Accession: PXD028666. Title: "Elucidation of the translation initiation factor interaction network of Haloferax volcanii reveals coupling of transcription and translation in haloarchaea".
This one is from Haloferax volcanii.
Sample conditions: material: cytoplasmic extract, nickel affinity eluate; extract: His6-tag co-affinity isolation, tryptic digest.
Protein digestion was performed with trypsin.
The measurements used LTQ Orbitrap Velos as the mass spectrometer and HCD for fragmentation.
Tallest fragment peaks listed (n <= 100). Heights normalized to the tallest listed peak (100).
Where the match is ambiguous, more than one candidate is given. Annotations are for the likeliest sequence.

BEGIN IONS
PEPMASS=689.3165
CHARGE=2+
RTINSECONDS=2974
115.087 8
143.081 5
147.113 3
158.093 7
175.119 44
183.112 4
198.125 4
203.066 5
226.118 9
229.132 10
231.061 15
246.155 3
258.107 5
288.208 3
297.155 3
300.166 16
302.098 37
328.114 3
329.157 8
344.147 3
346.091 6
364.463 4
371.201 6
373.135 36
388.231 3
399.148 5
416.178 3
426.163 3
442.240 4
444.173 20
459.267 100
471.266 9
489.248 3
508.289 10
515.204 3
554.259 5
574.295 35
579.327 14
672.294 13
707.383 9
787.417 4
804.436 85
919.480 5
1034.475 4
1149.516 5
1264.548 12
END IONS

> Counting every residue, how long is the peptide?
It has 12 residues.

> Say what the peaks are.
175.119 [y(1)+ +R], 288.208 [y(2)+ +L], 508.289 [y(4)+ +GY], 579.327 [y(5)+ +A], 707.383 [y(6)+ +Q], 804.436 [y(7)+ +P], 919.480 [y(8)+ +D], 1034.475 [y(9)+ +D], 1149.516 [y(10)+ +D], 1264.548 [y(11)+ +D], 344.147 [b(3)+ +IDD], 158.093 [y(1)-NH3+], 787.417 [y(7)-NH3+], 297.155 [int. PQA], 328.114 [int. DDP], 346.091 [int. DDD]

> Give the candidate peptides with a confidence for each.
IDDDDPQAGYLR, 99%

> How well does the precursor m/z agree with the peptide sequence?
From the calculated m/z, 689.3177, an error of -1.7 ppm follows.

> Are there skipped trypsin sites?
Zero missed sites.

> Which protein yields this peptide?
DUF3209 family protein (FQA18_08820, A0A558GB54), residues 74 to 85; it is shared, with other genes numbering 1.

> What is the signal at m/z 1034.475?
Peak m/z 1034.475 -> y(9)+: the last 9 residues (DDPQAGYLR), charge 1+.